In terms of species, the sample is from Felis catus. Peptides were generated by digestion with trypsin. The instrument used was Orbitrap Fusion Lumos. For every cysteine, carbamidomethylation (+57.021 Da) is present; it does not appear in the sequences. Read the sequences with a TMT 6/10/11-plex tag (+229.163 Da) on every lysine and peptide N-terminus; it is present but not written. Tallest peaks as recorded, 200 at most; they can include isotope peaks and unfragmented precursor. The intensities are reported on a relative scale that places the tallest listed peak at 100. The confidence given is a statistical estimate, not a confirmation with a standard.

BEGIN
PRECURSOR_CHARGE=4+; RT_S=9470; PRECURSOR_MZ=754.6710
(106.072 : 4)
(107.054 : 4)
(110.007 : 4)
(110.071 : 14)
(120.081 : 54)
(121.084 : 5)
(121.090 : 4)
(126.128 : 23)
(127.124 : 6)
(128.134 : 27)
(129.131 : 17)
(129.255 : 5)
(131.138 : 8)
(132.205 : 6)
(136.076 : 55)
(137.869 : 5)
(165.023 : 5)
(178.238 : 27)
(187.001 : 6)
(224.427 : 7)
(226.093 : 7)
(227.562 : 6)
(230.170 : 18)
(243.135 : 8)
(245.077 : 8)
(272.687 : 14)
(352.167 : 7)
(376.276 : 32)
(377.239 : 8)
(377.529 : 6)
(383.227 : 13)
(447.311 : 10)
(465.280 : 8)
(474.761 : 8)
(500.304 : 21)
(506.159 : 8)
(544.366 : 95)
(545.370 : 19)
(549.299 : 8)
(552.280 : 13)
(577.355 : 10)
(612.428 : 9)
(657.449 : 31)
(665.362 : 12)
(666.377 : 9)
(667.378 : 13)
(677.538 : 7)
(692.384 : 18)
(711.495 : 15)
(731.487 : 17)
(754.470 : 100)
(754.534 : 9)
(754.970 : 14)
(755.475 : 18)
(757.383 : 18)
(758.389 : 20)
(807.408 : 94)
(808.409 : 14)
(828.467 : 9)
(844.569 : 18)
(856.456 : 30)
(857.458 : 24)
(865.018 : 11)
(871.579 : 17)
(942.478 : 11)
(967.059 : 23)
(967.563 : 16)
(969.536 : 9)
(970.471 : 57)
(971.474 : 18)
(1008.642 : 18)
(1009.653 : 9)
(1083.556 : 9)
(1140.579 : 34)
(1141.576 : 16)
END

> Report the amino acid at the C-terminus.
It is lysine (K).

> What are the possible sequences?
FSLDDYLGFLELDLHHTIIPAK
Est. probability: 99%

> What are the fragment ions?
110.071 → imm(H)
120.081 → imm(F)
121.084 → imm(F) 13C
126.128 → reporter ion
127.124 → reporter ion
128.134 → reporter ion
129.131 → reporter ion
131.138 → reporter ion
136.076 → imm(Y)
230.170 → cleaved tag
243.135 → int LE
272.687 → y3^2
376.276 → y1
377.239 → b1
447.311 → y2
465.280 → int HTII
544.366 → y3
545.370 → y3 13C
577.355 → b3
657.449 → y4
692.384 → b4
807.408 → b5
808.409 → b5 13C
865.018 → y13^2
871.579 → y6
942.478 → a6
967.059 → y15^2
967.563 → y15^2 13C
970.471 → b6
971.474 → b6 13C
1008.642 → y7
1009.653 → y7 13C
1083.556 → b7
1140.579 → b8
1141.576 → b8 13C